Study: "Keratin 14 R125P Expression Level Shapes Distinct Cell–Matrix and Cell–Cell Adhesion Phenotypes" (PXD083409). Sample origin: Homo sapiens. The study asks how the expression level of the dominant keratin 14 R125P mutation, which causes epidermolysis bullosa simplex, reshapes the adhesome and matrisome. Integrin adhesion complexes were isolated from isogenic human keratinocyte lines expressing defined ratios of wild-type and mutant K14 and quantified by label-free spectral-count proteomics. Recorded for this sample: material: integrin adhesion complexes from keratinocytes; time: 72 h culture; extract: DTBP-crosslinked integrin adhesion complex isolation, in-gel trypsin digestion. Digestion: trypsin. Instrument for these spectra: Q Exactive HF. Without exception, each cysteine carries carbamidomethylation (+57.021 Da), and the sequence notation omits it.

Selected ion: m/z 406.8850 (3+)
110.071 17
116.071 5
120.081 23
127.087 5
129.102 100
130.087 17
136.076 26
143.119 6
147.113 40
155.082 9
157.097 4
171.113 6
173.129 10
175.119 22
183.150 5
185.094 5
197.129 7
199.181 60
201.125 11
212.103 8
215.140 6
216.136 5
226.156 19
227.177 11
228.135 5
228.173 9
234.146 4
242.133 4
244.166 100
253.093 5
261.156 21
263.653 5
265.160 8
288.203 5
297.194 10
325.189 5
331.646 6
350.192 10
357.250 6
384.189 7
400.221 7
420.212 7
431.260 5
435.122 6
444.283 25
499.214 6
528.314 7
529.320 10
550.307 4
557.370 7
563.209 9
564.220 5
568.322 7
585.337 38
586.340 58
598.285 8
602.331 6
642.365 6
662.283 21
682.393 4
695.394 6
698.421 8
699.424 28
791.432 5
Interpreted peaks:
ion	m/z
y1+ +K	147.11
y2+ +P	244.17
y3+ +L	357.25
y4+ +S	444.28
y5+ +I	557.37
b2+ +VK	228.17
b4+ +GD	400.22
b6+ +M(ox)D	662.28
b6++	331.65
y1-H2O+	129.10
y1-NH3+	130.09
y2-H2O+	226.16
b6-CH4SO+	598.29
GDM(ox)D internal	435.12
Possible sequences:
#1 VKGDM(ox)DISLPK (confidence 99%)
Modifications: oxidation on M5 | Calculated mass: 1217.6326 Da | Error: +0.5 ppm | Backbone bonds with an ion: 7 of 10 | Species: Homo sapiens | Precursor neutral mass: 1217.633 Da | Order not fixed by the main ion series: V1-K2, G3-D4, M5-D6